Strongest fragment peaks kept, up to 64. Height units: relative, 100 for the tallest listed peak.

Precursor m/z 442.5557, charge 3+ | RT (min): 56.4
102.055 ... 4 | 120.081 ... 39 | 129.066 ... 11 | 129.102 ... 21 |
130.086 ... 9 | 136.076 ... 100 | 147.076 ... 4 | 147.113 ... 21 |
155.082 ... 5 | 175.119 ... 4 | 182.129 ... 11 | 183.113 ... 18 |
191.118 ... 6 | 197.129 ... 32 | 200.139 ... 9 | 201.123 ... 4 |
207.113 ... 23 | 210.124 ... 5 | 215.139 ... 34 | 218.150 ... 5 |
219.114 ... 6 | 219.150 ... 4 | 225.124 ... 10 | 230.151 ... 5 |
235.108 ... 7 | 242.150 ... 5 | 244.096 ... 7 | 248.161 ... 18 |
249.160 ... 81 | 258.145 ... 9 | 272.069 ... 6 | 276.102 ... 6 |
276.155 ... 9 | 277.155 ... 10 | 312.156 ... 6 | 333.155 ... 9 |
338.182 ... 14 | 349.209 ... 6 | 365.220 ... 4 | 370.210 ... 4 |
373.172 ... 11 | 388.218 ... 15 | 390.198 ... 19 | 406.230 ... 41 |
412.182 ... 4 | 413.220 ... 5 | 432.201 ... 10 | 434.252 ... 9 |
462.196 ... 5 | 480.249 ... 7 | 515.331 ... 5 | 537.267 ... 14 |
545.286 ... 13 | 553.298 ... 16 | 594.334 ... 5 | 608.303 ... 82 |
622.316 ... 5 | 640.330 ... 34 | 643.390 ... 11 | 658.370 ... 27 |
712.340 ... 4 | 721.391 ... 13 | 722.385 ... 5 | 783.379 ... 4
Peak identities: 136.076 is Y immonium | 175.119 is y1 | 200.139 is a2 | 210.124 is b2-H2O | 338.182 is y2 | 412.182 is b4-H2O | 712.340 is y5 | 783.379 is y6
Likeliest peptide: QVSDLAMKDYR
Estimated probability: 0.65
Competing matches: IQQELDAHNEK as its M+1 isotope (0.05)
Observed mass: 1324.645 Da
Apparently also in the isolation window: ELSFGTTK (2+), giving 147.113 is y1 | 248.161 is y2 | 349.209 is y3 | 406.230 is y4 | 553.298 is y5 | 640.330 is y6

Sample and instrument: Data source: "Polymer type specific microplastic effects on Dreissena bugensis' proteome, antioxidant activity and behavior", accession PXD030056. Sample species: Dreissena rostriformis bugensis. Sample conditions: material: digestive gland. enzyme=trypsin. What were the spectra measured on? Q Exactive HF-X.